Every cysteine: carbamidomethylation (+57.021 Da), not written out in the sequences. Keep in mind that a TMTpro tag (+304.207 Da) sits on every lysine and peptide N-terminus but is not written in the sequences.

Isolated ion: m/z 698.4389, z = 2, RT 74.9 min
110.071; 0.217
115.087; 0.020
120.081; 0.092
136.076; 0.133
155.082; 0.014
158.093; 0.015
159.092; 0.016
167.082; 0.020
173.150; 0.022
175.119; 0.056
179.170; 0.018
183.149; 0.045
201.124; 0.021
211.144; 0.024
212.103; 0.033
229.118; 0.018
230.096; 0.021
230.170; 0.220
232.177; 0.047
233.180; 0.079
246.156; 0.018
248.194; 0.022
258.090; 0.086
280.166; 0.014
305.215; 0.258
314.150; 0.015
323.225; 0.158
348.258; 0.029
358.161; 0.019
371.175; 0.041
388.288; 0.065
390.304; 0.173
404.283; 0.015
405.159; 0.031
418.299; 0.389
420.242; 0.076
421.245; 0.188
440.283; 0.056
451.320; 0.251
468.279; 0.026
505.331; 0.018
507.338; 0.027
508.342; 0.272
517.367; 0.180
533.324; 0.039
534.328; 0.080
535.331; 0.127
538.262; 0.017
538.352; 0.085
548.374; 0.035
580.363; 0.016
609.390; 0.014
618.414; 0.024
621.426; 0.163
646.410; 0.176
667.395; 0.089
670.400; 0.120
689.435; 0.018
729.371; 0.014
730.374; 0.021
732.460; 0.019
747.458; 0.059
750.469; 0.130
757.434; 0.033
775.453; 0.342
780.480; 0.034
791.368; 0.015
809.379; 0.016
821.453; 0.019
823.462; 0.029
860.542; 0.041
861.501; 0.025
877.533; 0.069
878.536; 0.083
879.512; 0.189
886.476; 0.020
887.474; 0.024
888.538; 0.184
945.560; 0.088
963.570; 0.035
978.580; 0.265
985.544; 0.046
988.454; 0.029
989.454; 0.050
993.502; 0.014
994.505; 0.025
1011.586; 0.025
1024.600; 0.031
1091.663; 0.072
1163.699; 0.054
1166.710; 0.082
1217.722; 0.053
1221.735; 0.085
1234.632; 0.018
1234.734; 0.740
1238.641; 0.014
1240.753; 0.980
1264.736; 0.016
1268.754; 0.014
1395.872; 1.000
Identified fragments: 451.320 -> y1; 508.342 -> y2; 621.426 -> y3; 750.469 -> y4; 879.512 -> y5; 978.580 -> y6; 418.299 -> b1; 517.367 -> b2; 646.410 -> b3; 775.453 -> b4; 888.538 -> b5; 945.560 -> b6; 732.460 -> y4-H2O; 861.501 -> y5-H2O; 390.304 -> a1; 618.414 -> a3; 747.458 -> a4; 860.542 -> a5; 689.435 -> precursor-H2O^2; 1395.872 -> precursor; 358.161 -> VEE internal; 305.215 -> cleaved tag
Candidate: IVEELGK
Certainty: almost certain
Modifications: only the fixed ones | Formula: C51[13C]14H112N10[15N]4O18 | Calculated monoisotopic mass: 1394.8630 Da | Mass error: +0.2 ppm | Intensity explained: 44% | Backbone bonds with an ion: 6 of 6 | Taxon: Rattus norvegicus | Observed mass: 1394.863 Da | Order not fixed by the main ion series: none

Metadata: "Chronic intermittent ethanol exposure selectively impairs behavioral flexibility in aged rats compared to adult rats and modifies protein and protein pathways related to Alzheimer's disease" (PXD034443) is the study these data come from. Source species: Rattus norvegicus. Experimental condition: material: hippocampus; time: young adult (8 weeks old at start); tmt mix: ethanol gavage and water gavage rats; fraction: 2. The peptides come from proteins digested with trypsin. Acquisition was done on Q Exactive HF.